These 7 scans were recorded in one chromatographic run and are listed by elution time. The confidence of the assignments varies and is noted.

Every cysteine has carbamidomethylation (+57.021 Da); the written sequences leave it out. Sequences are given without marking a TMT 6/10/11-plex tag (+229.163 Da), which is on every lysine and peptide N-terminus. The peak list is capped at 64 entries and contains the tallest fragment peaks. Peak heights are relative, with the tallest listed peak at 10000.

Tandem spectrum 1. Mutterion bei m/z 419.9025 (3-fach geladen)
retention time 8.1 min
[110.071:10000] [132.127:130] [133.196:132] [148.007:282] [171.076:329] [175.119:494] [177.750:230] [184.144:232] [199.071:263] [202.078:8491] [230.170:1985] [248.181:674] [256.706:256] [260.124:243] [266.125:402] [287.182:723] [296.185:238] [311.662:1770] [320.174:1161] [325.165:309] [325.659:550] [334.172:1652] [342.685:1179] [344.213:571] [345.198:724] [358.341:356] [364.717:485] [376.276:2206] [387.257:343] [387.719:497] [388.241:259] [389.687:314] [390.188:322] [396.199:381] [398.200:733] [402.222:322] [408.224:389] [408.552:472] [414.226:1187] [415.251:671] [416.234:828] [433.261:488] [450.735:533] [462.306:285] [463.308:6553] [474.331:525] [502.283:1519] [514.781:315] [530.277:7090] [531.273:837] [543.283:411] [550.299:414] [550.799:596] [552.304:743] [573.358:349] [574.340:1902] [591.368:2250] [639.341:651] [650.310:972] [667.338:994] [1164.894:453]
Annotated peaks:
mz,ion
376.276,y1
463.308,y2
591.368,y3
296.185,y3++
364.717,y4++
345.198,b1
416.234,b2
530.277,b3
667.338,b4
334.172,b4++
398.200,b5++
573.358,y3-H2O
574.340,y3-NH3
287.182,y3-H2O++
650.310,b4-NH3
325.165,b4-H2O++
325.659,b4-NH3++
389.687,b5-NH3++
388.241,a2
502.283,a3
639.341,a4
414.226,precursor-NH3+++
266.125,internal HQ
110.071,Imm-H
230.170,whole tag
Possible identities: {"DANHQSK": "99%"}
Modifications: only the fixed ones; Elemental formula: C47[13C]8H90N14[15N]2O17; Residues whose order the peaks leave open: none

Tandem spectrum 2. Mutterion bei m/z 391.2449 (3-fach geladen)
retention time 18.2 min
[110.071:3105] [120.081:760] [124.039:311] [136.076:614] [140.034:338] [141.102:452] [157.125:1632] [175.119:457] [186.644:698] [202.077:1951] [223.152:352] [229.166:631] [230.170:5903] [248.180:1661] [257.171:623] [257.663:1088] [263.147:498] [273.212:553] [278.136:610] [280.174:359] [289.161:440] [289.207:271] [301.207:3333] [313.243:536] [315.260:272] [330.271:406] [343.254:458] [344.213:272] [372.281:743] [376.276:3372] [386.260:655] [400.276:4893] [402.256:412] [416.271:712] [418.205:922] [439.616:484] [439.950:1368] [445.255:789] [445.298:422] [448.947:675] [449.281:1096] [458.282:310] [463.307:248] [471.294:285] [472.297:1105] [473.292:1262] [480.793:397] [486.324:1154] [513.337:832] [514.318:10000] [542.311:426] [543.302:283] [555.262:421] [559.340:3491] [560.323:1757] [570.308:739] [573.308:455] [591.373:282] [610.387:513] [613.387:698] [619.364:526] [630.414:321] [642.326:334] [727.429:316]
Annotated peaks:
mz,ion
376.276,y1
445.298,y2
223.152,y2++
559.340,y3
280.174,y3++
301.207,b1
400.276,b2
514.318,b3
613.387,b4
727.429,b5
542.311,y3-NH3
273.212,a1
372.281,a2
486.324,a3
230.170,whole tag
Possible identities: {"AVNVNS(-h2o)K": "90%"}
Modifications: dehydration on S6; Elemental formula: C46[13C]8H92N12[15N]2O14; Residues whose order the peaks leave open: none

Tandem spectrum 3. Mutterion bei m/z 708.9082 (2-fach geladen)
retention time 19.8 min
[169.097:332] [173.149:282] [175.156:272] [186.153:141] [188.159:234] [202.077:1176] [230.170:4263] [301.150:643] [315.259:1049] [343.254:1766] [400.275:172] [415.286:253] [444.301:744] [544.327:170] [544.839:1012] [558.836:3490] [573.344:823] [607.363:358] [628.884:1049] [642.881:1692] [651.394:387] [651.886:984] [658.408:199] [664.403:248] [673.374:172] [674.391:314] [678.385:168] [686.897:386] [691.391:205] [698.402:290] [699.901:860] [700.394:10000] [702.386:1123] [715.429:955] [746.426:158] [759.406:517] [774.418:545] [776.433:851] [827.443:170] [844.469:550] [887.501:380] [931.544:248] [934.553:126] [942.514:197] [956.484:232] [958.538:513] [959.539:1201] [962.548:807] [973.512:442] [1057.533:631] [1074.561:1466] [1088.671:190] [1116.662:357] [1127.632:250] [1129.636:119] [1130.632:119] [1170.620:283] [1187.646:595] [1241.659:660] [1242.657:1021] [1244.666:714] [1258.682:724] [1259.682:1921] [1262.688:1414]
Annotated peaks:
mz,ion
301.150,y3
658.408,y4
715.429,y5
844.469,y6
973.512,y7
1074.561,y8
343.254,b1
444.301,b2
573.344,b3
702.386,b4
759.406,b5
1116.662,b6
558.836,b6++
607.363,b7++
642.881,b8++
698.402,y5-NH3
827.443,y6-NH3
956.484,y7-NH3
1057.533,y8-NH3
315.259,a1
674.391,a4
1088.671,a6
699.901,precursor-H2O++
700.394,precursor-NH3++
169.097,internal PA
415.286,internal GK
544.327,internal EGK
673.374,internal EEGK
230.170,whole tag
Possible identities: {"LTEEGKPAN": "99%"}
Modifications: only the fixed ones; Elemental formula: C56[13C]8H107N13[15N]2O20; Residues whose order the peaks leave open: none

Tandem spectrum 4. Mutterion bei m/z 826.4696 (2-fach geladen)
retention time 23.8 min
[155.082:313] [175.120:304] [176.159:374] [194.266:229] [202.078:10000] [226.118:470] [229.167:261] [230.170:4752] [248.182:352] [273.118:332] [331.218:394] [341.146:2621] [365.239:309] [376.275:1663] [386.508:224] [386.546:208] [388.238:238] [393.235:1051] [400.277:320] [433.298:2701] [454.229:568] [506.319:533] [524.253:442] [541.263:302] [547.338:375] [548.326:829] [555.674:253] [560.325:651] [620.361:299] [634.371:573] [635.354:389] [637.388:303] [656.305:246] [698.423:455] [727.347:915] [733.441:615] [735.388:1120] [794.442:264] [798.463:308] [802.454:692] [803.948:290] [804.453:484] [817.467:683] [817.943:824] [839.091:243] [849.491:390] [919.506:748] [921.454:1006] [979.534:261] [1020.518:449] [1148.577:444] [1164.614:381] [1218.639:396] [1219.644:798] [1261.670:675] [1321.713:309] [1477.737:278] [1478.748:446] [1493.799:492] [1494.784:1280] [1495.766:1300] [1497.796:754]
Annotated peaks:
mz,ion
376.275,y1
433.298,y2
548.326,y3
635.354,y4
849.491,y6
331.218,b1
560.325,b3
802.454,b5
1218.639,b9
817.467,precursor-NH3++
230.170,whole tag
1219.644,b9 iso1
Possible identities: {"TTQIETISDGK selected as M+1": "99%"}
Modifications: only the fixed ones; Elemental formula: C65[13C]8H125N15[15N]2O25; Residues whose order the peaks leave open: T2-Q3, I4-E5, T6-I7

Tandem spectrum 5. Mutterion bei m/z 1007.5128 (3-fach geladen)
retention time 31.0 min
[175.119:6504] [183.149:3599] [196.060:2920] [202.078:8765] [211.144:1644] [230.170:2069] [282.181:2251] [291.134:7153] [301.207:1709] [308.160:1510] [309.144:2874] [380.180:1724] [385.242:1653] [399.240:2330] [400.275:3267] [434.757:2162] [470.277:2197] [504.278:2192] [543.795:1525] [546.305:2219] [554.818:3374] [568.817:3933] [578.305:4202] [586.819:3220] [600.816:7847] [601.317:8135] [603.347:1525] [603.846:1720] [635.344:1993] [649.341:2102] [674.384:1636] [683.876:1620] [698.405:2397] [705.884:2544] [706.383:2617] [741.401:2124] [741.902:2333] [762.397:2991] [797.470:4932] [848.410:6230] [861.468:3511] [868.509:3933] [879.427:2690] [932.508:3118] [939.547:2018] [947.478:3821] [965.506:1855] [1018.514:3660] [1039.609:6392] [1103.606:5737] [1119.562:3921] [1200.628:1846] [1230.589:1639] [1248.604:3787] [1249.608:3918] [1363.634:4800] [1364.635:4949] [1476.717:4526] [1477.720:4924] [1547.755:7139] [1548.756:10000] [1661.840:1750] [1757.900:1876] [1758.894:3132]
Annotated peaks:
mz,ion
175.119,y1
504.278,y4
848.410,y7
947.478,y8
1018.514,y9
301.207,b1
400.275,b2
762.397,b5
861.468,b6
932.508,b7
1249.608,b10
1758.894,b15
308.160,y5-H2O++
698.405,b5-CH4SO
797.470,b6-CH4SO
868.509,b7-CH4SO
939.547,b8-CH4SO
282.181,internal PIA
230.170,whole tag
Possible identities: {"AVSM(ox)QVAAMN(deam)PIALDENAVSQETIDR selected as M+1": "65%", "AVSM(ox)QVAAMNPIALDENAVSQETIDR selected as M+2": "20%"}
A deamidated peptide is hard to tell from a heavier isotope of the unmodified one.

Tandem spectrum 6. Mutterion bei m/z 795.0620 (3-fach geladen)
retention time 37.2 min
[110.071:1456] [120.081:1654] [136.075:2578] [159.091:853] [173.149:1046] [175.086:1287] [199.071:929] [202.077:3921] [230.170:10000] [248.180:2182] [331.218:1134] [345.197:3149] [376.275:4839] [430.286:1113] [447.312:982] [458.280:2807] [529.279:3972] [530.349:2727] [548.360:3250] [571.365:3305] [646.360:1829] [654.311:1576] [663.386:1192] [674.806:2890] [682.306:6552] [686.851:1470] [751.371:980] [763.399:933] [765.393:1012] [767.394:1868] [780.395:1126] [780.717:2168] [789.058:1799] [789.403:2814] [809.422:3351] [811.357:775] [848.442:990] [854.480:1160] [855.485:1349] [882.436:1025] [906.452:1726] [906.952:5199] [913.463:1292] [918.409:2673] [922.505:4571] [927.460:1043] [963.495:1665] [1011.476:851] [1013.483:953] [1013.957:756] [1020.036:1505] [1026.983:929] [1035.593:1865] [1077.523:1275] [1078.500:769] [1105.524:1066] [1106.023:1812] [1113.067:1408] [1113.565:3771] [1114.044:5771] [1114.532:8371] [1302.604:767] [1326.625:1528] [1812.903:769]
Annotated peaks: none
Possible identities: unassigned

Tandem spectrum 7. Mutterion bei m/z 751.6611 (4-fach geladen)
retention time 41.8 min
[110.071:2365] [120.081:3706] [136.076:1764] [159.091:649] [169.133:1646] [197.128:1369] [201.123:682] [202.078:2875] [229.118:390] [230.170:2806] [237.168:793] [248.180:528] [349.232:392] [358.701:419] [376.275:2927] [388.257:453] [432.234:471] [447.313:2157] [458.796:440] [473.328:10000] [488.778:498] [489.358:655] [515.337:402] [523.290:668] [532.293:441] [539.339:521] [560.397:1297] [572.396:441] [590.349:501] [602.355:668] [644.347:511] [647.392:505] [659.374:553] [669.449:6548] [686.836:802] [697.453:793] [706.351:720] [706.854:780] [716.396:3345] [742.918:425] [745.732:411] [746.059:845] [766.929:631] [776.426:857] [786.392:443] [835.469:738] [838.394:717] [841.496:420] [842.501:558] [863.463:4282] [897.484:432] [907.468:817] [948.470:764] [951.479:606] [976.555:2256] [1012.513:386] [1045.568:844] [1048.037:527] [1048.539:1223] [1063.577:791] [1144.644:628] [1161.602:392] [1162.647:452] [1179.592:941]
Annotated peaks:
mz,ion
376.275,y1
473.328,y2
237.168,y2++
572.396,y3
669.449,y4
602.355,b4
659.374,b5
716.396,b6
863.463,b7
976.555,b8
1063.577,b9
1162.647,b10
1045.568,b9-H2O
1144.644,b10-H2O
835.469,a7
169.133,internal PV-CO
197.128,internal PV
201.123,internal IS
229.118,internal LD
120.081,Imm-F
230.170,whole tag
Possible identities: {"VMAAGGFISVNTSGNTLDAN(deam)AIPVPK": "35%", "VMAAGGFISVNTSGN(deam)TLDANAIPVPK": "35%", "VMAAGGFISVN(deam)TSGNTLDANAIPVPK": "15%"}

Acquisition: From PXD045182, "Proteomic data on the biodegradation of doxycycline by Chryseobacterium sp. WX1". The specimen is from Chryseobacterium sp. P567. A doxycycline-degrading bacterium, Chryseobacterium sp. WX1, was studied to understand the molecular basis of doxycycline degradation. Cells were grown in triplicate in degradation medium with or without doxycycline (50 mg/L) for 24 h, and proteomes were compared by TMT-labelled quantitative proteomics, with the pooled TMT sample fractionated into 14 runs. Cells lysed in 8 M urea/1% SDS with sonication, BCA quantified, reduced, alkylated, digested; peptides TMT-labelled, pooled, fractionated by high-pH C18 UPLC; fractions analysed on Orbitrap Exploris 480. Sample conditions: strain: WX1; material: cells; time: 24 h; medium: doxycycline degradation medium. Peptides were generated by digestion with trypsin. Instrument: Orbitrap Exploris 480 (fragmentation by HCD).